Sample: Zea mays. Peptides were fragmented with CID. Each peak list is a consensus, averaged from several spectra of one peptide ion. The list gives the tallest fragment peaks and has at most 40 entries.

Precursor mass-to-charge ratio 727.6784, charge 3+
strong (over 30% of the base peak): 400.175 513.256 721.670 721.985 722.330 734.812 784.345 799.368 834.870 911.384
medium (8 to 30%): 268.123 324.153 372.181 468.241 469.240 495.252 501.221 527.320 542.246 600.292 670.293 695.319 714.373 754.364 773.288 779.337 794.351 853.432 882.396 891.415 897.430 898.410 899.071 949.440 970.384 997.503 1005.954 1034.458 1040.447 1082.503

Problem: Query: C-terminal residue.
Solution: Arginine, i.e. R.

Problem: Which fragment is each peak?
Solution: 834.87 (y14^2) | 734.81 (y12^2) | 400.18 (b4) | 513.26 (b5) | 784.35 (y13^2) | 911.38 (y8) | 721.67 (parent-H2O^3) | 722.33 (parent-NH3^3 iso1) | 721.99 (parent-NH3^3) | 891.42 (y15^2) | 695.32 (y6) | 1034.46 (y18^2) | 670.29 (y11^2) | 1005.95 (y17^2) | 372.18 (a4) | 882.40 (y15-H2O^2) | 779.34 (y7-NH3) | 495.25 (b5-H2O) | 268.12 (b3-NH3)

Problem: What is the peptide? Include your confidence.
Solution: LGNDITVEEWLN[Deamidated]THGPNDR (high, 98%)

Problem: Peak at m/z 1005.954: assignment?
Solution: The peak at m/z 1005.954 is y17^2: the last 17 residues (NDITVEEWLNTHGPNDR), charge 2+.

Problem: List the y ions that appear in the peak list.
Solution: y6, y8, y11, y12, y13, y14, y15, y17 and y18.

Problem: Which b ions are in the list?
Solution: b4 and b5.